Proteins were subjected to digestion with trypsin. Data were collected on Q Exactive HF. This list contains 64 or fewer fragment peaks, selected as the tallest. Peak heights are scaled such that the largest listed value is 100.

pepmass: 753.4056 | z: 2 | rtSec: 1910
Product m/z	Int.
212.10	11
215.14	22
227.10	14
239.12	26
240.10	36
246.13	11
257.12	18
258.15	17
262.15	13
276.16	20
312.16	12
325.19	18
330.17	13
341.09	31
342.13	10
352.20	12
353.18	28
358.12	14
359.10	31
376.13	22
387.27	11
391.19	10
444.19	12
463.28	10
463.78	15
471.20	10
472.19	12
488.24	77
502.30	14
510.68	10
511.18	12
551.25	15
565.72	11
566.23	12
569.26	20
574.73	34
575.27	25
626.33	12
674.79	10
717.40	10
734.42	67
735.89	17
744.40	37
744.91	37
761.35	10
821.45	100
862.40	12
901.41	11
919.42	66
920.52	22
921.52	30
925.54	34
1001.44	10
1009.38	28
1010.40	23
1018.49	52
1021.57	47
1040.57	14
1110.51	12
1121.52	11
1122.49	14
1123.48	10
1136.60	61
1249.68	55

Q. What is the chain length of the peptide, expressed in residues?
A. Residue count: 13.

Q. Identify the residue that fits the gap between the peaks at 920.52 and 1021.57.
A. It works out to 101.05, which fits threonine (T) (residue mass 101.05).

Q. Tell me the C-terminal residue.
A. That is arginine (R).

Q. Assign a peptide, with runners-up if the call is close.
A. QQLDTVSPSYIVR
Probability: 0.99

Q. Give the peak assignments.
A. 239.12 -> b2-H2O+; 240.10 -> b2-NH3+; 257.12 -> b2+; 312.16 -> int(LDT-H2O); 330.17 -> int(LDT); 352.20 -> b3-H2O+; 353.18 -> b3-NH3+; 387.27 -> y3+; 569.26 -> b5-NH3+; 717.40 -> y6-NH3+; 734.42 -> y6+; 744.40 -> prec-H2O++; 821.45 -> y7+; 920.52 -> y8+; 1021.57 -> y9+; 1136.60 -> y10+; 1249.68 -> y11+

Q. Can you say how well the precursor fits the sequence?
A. The calculated m/z is 753.4016, so the error is +5.4 ppm.

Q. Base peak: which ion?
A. The signal at m/z 821.45 corresponds to y7+, namely the last 7 residues (SPSYIVR), charge 1+.